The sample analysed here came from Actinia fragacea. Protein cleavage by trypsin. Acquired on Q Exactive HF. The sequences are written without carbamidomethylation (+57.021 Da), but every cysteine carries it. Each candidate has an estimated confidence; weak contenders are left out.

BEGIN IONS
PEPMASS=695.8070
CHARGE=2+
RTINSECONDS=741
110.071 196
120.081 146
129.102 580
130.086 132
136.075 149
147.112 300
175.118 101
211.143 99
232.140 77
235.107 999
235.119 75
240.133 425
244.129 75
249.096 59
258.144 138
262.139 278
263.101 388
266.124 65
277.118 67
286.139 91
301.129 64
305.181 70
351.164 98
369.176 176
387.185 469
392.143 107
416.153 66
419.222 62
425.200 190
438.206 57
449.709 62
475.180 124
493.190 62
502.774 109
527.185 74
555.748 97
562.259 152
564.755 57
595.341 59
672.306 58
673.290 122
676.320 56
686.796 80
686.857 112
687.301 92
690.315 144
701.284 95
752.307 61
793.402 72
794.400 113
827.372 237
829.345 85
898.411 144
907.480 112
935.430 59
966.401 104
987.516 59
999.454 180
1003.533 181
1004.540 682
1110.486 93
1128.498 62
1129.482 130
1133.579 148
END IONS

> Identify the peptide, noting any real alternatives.
DFETAHQHYDK - 0.99

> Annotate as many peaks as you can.
| m/z | ion |
|---|---|
| 235.107 | a2 |
| 129.102 | y1-H2O |
| 263.101 | b2 |
| 147.112 | y1 |
| 262.139 | y2 |
| 827.372 | y6 |
| 110.071 | immonium H |
| 425.200 | y3 |
| 999.454 | y8 |
| 562.259 | y4 |
| 136.075 | immonium Y |
| 120.081 | immonium F |
| 690.315 | y5 |
| 898.411 | y7 |
| 130.086 | y1-NH3 |
| 475.180 | b4-H2O |
| 673.290 | y5-NH3 |
| 392.143 | b3 |
| 966.401 | b8 |
| 555.748 | y9-H2O++ |
| 701.284 | b6 |
| 1110.486 | y9-H2O |
| 687.301 | parent-H2O++ isotope |
| 829.345 | b7 |
| 686.796 | parent-H2O++ |
| 244.129 | y2-H2O |
| 277.118 | internal FE |
| 416.153 | internal HYD |
| 266.124 | internal HQ |
| 301.129 | internal HY |
| 449.709 | y7++ |
| 493.190 | b4 |
| 1128.498 | y9 |
| 672.306 | y5-H2O |
| 564.755 | y9++ |
| 438.206 | internal TAHQ |
Likely interfering peptide: EKEPLVSSTNTGK (2+), giving b2 258.144, y3 305.181, b3 387.185, y4 419.222, y8 793.402, y10 1003.533